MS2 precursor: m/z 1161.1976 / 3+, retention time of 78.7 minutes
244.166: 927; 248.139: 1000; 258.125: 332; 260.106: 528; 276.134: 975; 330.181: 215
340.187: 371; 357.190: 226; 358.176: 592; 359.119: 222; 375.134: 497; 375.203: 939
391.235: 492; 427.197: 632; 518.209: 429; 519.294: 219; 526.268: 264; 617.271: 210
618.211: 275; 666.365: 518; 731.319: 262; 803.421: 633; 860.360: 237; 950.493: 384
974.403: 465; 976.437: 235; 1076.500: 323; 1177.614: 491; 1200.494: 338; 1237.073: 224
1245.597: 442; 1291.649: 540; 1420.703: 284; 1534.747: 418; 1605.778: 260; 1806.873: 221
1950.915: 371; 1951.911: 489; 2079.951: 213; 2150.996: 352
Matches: no reliable match
Neutral mass: 3480.571 Da

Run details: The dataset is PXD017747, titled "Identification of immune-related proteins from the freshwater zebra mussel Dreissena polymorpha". The sample material stems from Dreissena polymorpha. Proteins were proteolysed with trypsin. What were the spectra measured on? Q Exactive HF.